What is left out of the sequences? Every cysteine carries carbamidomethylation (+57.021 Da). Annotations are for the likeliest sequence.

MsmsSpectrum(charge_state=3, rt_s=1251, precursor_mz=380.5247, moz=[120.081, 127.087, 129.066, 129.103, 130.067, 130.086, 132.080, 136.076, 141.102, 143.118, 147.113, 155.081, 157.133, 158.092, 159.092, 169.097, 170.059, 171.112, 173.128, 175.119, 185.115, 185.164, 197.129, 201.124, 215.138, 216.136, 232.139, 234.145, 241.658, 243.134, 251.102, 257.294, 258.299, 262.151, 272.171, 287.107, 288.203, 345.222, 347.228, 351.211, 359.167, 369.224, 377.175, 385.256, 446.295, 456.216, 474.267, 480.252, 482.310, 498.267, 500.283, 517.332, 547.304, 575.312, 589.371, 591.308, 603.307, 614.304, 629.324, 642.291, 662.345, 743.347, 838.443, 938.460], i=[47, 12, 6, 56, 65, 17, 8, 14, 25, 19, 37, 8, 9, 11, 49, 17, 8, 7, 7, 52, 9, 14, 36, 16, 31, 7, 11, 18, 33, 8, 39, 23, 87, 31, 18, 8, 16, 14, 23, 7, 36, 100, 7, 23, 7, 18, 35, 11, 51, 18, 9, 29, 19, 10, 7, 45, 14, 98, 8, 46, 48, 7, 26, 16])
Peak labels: 158.092 y1-NH3, 159.092 immonium W, 175.119 y1, 185.115 y3 2+, 272.171 y2, 351.211 y3-H2O, 359.167 b3, 369.224 y3, 456.216 b4, 480.252 y4-H2O, 498.267 y4
Putative peptide: SRDPWEPPR
Estimated probability: 0.99
Mass error: +0.3 ppm
Share of listed intensity explained: 20%
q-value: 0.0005
Species: Homo sapiens
Order not shown by the fragments: S1-D3

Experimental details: Organism: Homo sapiens. Sample details: material: laser-microdissected glomeruli (FFPE kidney biopsy). Digestion was done with trypsin.